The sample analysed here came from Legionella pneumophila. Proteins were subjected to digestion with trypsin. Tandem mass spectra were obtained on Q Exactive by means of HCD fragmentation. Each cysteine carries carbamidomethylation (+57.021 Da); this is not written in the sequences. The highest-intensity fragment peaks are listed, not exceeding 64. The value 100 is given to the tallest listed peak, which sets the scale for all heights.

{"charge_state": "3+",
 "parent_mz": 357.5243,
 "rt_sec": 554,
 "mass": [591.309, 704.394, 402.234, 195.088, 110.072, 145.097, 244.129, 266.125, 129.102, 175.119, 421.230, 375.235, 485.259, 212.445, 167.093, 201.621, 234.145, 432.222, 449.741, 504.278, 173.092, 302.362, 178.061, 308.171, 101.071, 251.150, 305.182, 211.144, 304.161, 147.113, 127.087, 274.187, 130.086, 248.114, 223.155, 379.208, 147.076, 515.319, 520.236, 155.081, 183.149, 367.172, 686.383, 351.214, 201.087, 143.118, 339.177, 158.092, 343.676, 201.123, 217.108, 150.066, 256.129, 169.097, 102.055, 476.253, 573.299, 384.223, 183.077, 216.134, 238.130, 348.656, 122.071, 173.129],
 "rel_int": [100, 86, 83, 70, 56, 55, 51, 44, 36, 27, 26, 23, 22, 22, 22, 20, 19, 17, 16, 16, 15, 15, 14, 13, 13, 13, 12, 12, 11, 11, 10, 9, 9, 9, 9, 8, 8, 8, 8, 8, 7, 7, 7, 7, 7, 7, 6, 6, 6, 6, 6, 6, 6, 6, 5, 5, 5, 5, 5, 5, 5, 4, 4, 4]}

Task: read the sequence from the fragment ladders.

The precursor at m/z 357.5243, charge 3+, has a neutral mass of 1069.551 Da.

y series, C-terminal residue first, counted from water plus a proton (19.018):
y1 175.119: +156.101 = R
y2 274.187: +99.068 = V
y3 375.235: +101.048 = T
y4 504.278: +129.043 = E
y5 591.309: +87.031 = S
y6 704.394: +113.085 = L/I
Spacing between the final y ion and MH+: 366.16 = a stretch of undetermined residues

b ladder as read from the N-terminus, with a proton (1.007) as the base:
b2 173.092: +172.085 = a gap that may be A + T (this step gives no order)
b4 367.172: +194.080 = a gap that may be G + H (this step gives no order)

Combined: [172.085 Da][194.080 Da]LSETVR. These steps give only the mass of each gap. Leu and Ile weigh the same, so both are written L.

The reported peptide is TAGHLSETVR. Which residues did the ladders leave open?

172.085: TA, 172.085 by calculation
194.080: GH, 194.080 by calculation
Peptide mass: 1069.552 Da (calculated).

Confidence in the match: confident, 99%
Peaks accounted for: 102.055 is imm E; 110.072 is imm H; 145.097 is a2; 155.081 is b2-H2O; 158.092 is y1-NH3; 167.093 is int GH-CO; 173.092 is b2; 173.129 is int LS-CO; 175.119 is y1; 195.088 is int GH; 201.123 is int LS; 223.155 is int HL-CO; 244.129 is y4-NH3^2; 251.150 is int HL; 266.125 is int AGH; 274.187 is y2; 308.171 is int GHL; 339.177 is a4; 367.172 is b4; 375.235 is y3; 379.208 is int AGHL; 421.230 is y7^2; 449.741 is y8^2; 476.253 is y9-H2O^2; 485.259 is y9^2; 504.278 is y4; 573.299 is y5-H2O; 591.309 is y5; 686.383 is y6-H2O; 704.394 is y6